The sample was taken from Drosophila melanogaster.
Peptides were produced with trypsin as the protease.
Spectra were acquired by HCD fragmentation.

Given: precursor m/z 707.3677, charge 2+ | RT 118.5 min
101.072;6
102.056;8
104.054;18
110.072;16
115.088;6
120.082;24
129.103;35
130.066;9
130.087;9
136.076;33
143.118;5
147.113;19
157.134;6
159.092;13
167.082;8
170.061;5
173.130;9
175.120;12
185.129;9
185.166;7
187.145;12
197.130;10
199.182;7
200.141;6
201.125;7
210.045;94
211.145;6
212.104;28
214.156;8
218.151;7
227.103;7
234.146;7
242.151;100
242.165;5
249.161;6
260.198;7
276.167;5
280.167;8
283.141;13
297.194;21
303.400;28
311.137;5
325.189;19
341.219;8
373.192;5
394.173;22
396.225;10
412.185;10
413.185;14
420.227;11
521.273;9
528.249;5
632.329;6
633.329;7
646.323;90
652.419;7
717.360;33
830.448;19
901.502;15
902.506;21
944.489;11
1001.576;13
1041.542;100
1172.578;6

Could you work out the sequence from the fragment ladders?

Precursor neutral mass is 1412.721 Da (m/z 707.3677, charge state 2+).

y ions, from the C-terminus, starting at water plus a proton (19.018):
y1 147.113: +128.095 = K
y2 234.146: +87.033 = S
y3 420.227: +186.081 = W
y5 646.323: +226.096 = a gap (could be E + P, in either order)
y6 717.360: +71.037 = A
y7 830.448: +113.088 = L/I
y8 944.489: +114.041 = N
y9 1041.542: +97.053 = P
y10 1172.578: +131.036 = M
Intact peptide (MH+) less the final y ion: 241.15 = a gap (could be L/I + Q, in either order)

From a start of one proton (1.007), the b ions read from the N-terminal end:
b 242.151: +241.144 = a gap (could be L/I + Q, in either order)
b 373.192: +131.041 = M

That gives {241.144}MPNLA{226.096}WSK; these steps do not settle the rest. L stands for leucine or isoleucine, which have the same mass.

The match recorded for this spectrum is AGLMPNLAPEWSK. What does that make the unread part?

241.144 Da is AGL, whose residues add up to 241.143.
226.096 Da is PE, whose residues add up to 226.095.
The whole peptide comes to 1412.712 Da, against 1412.721 measured.

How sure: 99%
Peak assignments: [(147.113, "y1 +K"), (234.146, "y2 +S"), (420.227, "y3 +W"), (646.323, "y5 +PE"), (717.360, "y6 +A"), (830.448, "y7 +L"), (944.489, "y8 +N"), (1041.542, "y9 +P"), (521.273, "y9++"), (1172.578, "y10 +M"), (242.151, "b3 +AGL"), (373.192, "b4 +M"), (129.103, "y1-H2O"), (130.087, "y1-NH3"), (101.072, "a2"), (214.156, "a3"), (157.134, "internal-LA-CO"), (185.129, "internal-LA"), (212.104, "internal-PN"), (227.103, "internal-PE"), (325.189, "internal-PNL"), (396.225, "internal-PNLA"), (413.185, "internal-PEW"), (102.056, "imm E"), (104.054, "imm M"), (159.092, "imm W")]